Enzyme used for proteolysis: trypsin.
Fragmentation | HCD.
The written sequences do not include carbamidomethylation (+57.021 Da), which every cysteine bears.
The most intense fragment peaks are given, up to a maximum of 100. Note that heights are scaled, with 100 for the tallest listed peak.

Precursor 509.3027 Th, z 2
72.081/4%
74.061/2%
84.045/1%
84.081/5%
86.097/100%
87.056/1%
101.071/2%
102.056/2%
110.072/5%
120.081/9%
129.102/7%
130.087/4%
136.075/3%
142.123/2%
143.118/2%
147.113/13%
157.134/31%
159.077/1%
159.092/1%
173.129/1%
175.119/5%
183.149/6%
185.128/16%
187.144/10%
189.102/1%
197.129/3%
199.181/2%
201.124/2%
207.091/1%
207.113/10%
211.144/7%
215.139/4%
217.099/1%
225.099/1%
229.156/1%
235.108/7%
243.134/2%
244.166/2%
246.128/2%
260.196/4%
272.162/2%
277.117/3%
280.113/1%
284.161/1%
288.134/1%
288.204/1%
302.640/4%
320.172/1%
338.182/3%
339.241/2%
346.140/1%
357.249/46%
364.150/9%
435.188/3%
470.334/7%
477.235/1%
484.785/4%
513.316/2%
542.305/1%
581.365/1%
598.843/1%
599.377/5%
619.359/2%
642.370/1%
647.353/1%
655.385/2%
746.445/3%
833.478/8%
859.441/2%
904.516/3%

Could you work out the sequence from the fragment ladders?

The uncharged mass of the precursor at m/z 509.3027 (2+) is 1016.591 Da.

y ladder from the C-terminus, baseline water + proton = 19.018:
y1 147.113: +128.095 = K
y2 260.196: +113.083 = L/I
y3 357.249: +97.053 = P
y4 470.334: +113.085 = L/I
y5 599.377: +129.043 = E
y6 746.445: +147.068 = F
y7 833.478: +87.033 = S
y8 904.516: +71.038 = A
From the final y ion to the whole peptide (MH+): 113.08 = L/I

Reading from the N-terminal end, the b series starts at a proton (1.007):
b2 185.128: +184.121 = a gap consistent with A + L/I
b3 272.162: +87.034 = S

The matching peptide is LASFEIPLK; 1016.591 Da is its calculated mass. These steps cannot tell L from I.

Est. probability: 0.99
Annotated peaks:
m/z 84.05: imm E-H2O
m/z 84.08: imm K-NH3
m/z 86.10: imm L/I
m/z 102.06: imm E
m/z 120.08: imm F
m/z 129.10: y1-H2O
m/z 130.09: y1-NH3
m/z 147.11: y1
m/z 157.13: a2
m/z 159.08: AS internal
m/z 183.15: IP-CO internal
m/z 185.13: b2
m/z 207.11: SF-CO internal
m/z 211.14: IP internal
m/z 215.14: EI-CO internal
m/z 217.10: SF-H2O internal
m/z 235.11: SF internal
m/z 243.13: EI internal
m/z 244.17: a3
m/z 260.20: y2
m/z 272.16: b3
m/z 277.12: FE internal
m/z 339.24: y3-H2O
m/z 346.14: SFE-H2O internal
m/z 357.25: y3
m/z 364.15: SFE internal
m/z 435.19: ASFE internal
m/z 470.33: y4
m/z 477.24: SFEI internal
m/z 581.37: y5-H2O
m/z 599.38: y5
m/z 746.45: y6
m/z 833.48: y7
m/z 904.52: y8